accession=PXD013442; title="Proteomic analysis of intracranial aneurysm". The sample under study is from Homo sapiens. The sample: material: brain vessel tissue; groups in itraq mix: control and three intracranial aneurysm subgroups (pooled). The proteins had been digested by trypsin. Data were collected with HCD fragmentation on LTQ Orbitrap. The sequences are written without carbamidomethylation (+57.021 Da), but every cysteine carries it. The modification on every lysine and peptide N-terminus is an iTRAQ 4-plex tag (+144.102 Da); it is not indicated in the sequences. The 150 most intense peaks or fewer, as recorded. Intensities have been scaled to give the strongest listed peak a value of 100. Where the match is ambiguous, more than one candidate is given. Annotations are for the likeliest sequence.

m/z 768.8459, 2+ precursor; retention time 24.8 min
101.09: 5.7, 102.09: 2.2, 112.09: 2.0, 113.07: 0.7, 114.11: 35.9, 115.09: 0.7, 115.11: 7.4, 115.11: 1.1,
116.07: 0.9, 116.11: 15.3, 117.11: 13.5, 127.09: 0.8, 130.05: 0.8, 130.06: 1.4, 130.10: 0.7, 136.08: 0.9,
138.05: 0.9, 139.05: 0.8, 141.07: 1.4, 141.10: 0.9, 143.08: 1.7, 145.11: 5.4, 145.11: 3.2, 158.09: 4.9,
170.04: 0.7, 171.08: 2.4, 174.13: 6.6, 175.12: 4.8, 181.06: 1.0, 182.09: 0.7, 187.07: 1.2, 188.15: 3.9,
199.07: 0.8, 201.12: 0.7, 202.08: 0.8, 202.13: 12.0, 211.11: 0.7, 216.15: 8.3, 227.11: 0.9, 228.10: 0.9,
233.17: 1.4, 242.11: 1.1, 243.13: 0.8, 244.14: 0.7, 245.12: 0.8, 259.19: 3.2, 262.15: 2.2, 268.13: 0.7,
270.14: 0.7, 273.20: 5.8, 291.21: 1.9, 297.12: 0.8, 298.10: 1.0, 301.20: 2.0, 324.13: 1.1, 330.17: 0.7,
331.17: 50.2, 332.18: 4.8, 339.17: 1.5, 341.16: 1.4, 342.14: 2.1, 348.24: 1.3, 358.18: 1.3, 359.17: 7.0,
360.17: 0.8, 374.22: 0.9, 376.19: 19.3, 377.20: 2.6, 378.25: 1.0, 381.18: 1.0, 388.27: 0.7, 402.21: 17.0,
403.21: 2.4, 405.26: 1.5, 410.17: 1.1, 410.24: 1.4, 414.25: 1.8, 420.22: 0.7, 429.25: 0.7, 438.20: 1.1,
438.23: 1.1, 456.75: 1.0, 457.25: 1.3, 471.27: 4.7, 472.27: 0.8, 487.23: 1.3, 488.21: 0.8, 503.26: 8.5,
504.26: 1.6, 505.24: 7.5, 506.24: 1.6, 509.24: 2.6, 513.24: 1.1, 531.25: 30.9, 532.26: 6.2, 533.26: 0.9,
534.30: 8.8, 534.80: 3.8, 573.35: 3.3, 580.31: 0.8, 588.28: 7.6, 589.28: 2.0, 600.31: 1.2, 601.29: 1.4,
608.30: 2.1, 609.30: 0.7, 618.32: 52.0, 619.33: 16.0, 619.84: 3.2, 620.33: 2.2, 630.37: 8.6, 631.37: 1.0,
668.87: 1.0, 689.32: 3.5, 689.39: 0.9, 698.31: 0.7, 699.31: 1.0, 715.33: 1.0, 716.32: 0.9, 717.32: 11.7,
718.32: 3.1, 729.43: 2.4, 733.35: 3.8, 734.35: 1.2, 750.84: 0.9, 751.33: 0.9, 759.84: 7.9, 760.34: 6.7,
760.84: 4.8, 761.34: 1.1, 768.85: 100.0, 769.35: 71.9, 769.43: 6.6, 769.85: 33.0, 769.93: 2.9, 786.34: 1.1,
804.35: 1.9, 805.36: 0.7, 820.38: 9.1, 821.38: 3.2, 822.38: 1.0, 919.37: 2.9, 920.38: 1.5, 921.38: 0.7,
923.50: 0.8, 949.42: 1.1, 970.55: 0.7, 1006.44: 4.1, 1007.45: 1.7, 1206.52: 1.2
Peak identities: 175.12 = y1; 262.15 = y2; 376.19 = y3; 505.24 = y4; 618.32 = y5; 733.35 = y6; 820.38 = y7; 949.42 = y8; 1006.44 = y9; 1206.52 = y11; 216.15 = b1; 331.17 = b2; 402.21 = b3; 531.25 = b4; 588.28 = b5; 717.32 = b6; 804.35 = b7; 919.37 = b8; 158.09 = y1-NH3; 244.14 = y2-H2O; 245.12 = y2-NH3; 358.18 = y3-H2O; 359.17 = y3-NH3; 487.23 = y4-H2O; 488.21 = y4-NH3; 600.31 = y5-H2O; 601.29 = y5-NH3; 715.33 = y6-H2O; 716.32 = y6-NH3; 513.24 = b4-H2O; 699.31 = b6-H2O; 786.34 = b7-H2O; 188.15 = a1; 374.22 = a3; 503.26 = a4; 689.32 = a6; 759.84 = prec-H2O^2; 768.85 = prec^2; 187.07 = internal-DA; 202.08 = internal-NS; 243.13 = internal-LE; 112.09 = immonium R-NH3; 145.11 = tag ion; 114.11 = tag reporter; 115.11 = tag reporter; 115.11 = tag reporter; 116.11 = tag reporter; 117.11 = tag reporter; 332.18 = b2+i; 360.17 = y3-NH3+i; 377.20 = y3+i; 403.21 = b3+i; 504.26 = a4+i; 506.24 = y4+i; 532.26 = b4+i; 533.26 = b4+2i; 589.28 = b5+i; 619.33 = y5+i; 620.33 = y5+2i; 718.32 = b6+i; 734.35 = y6+i; 760.34 = prec-H2O^2+i; 760.84 = prec-H2O^2+2i; 761.34 = prec-H2O^2+3i; 769.35 = prec^2+i; 769.85 = prec^2+2i; 805.36 = b7+i; 821.38 = y7+i; 822.38 = y7+2i; 920.38 = b8+i; 921.38 = b8+2i; 1007.45 = y9+i
First choice: ADAEGESDLENSR, almost certain, 99%
Cleavages seen: 12 of 12
Organism: Homo sapiens